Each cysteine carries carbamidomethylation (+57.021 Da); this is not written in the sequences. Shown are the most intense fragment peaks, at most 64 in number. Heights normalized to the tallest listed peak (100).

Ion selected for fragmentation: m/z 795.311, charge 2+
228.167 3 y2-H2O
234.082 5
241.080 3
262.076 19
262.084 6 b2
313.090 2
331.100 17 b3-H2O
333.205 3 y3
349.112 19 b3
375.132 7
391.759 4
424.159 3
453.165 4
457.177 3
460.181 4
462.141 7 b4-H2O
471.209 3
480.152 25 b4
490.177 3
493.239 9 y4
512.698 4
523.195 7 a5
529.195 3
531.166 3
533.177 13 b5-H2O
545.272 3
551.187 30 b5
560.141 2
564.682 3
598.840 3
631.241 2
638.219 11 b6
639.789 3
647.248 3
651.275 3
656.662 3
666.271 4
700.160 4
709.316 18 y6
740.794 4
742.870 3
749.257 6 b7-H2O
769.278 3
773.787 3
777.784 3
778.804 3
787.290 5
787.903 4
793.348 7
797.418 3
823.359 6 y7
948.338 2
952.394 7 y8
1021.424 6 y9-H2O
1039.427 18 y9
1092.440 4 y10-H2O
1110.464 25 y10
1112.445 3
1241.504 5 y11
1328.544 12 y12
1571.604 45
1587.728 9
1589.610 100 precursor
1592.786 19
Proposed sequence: CTSMASENSECSVK (very strong, 99%)
Chemical formula: C59H100N18O27S3; Theoretical neutral mass: 1588.6167 Da; Matched intensity: 62%; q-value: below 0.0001; Protein: Colipase (CLPS, P04118); Species: Homo sapiens; Measured neutral mass: 1588.607 Da; Order taken from the database: C1-T2, S9-E10, S12-K14

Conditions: Proteolysis: trypsin.